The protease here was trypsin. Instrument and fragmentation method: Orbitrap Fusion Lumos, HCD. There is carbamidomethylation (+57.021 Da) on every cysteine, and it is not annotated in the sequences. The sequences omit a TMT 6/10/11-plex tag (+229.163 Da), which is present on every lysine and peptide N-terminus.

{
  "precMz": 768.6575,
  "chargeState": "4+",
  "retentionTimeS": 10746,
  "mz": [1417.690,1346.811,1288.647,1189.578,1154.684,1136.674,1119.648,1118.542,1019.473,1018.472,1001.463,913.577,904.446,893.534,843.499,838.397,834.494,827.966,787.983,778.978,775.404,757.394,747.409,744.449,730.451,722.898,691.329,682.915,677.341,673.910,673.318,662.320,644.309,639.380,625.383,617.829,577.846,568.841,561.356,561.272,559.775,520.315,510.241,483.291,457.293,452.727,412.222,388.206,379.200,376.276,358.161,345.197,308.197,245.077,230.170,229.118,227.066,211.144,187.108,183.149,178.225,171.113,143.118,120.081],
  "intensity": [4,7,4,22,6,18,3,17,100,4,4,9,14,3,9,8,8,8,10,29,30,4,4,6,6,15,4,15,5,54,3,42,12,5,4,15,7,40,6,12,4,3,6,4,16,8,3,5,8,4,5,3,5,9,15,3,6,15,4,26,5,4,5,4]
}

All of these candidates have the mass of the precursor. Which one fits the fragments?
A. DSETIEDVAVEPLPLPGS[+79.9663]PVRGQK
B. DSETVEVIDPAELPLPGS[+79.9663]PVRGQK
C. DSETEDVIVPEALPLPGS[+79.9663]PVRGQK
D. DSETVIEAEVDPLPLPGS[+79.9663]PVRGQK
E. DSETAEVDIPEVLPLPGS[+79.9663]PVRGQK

Answer: A
b and y ions matched to peaks: 18 for A, 10 for B, 11 for C, 12 for D and 11 for E.

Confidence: 0.99
Peak assignments: b7 (1019.473); y11-H3PO4 2+ (673.910); b4 (662.320); y9-H3PO4 2+ (568.841); b5 (775.404); y13-H3PO4 2+ (778.978); PL-CO internal (183.149); b9 (1189.578); y9-H3PO4 (1136.674); b8 (1118.542); y6 2+ (457.293); y11 2+ (722.898); PL internal (211.144); y9 2+ (617.829); cleaved tag (230.170); b6 (904.446); b4-H2O (644.309); b3 (561.272); ED internal (245.077); y6 (913.577); y14-H3PO4 2+ (843.499); y13 2+ (827.966); y11-H3PO4 (1346.811); y12-H3PO4 2+ (730.451); y3 (561.356); ED-H2O internal (227.066); PLP internal (308.197); IED internal (358.161); VA-CO internal (143.118); y1 (376.276); b7-H2O (1001.463); b5-H2O (757.394); b10 (1288.647); VA internal (171.113); y10-H3PO4 2+ (625.383); b11 (1417.690); a5 (747.409); b1 (345.197); y9 3+ (412.222); y8-H3PO4 2+ (520.315); VE internal (229.118)